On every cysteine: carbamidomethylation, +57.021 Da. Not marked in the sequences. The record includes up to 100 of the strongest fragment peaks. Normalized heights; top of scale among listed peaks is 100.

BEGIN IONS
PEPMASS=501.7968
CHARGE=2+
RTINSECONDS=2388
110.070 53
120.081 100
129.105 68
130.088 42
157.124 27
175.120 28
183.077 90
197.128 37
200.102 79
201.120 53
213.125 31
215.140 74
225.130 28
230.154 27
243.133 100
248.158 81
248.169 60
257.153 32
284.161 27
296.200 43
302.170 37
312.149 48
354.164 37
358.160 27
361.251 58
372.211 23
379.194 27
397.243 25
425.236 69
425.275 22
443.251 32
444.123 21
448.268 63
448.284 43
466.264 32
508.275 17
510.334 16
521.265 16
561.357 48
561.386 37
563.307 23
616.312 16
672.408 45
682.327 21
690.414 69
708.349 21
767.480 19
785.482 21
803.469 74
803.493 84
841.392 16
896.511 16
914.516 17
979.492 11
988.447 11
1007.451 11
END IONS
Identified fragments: 248.158 (y2 +TK), 361.251 (y3 +L), 448.284 (y4 +S), 561.357 (y5 +L), 690.414 (y6 +E), 803.493 (y7 +L), 200.102 (b2 +AQ), 129.105 (y1-H2O), 130.088 (y1-NH3), 230.154 (y2-H2O), 672.408 (y6-H2O), 785.482 (y7-H2O), 914.516 (y8-NH3), 183.077 (b2-NH3), 443.251 (int. LELS)
Candidates, best first:
* AQLELSLTK | high
Calculated monoisotopic mass: 1001.5757 Da
Bonds covered: 6 of 8
Source protein: Rootletin (Crocc, Q8CJ40)
Observed mass: 1001.579 Da
Residues whose order the peaks leave open: A1-Q2, T8-K9

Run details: Species: Mus musculus. Recorded for this sample: material: testis; genotype: PRSS37-EGFP knock-in heterozygous; extract: anti-GFP immunoprecipitation. The digestion used trypsin. The spectra were recorded on TripleTOF 5600.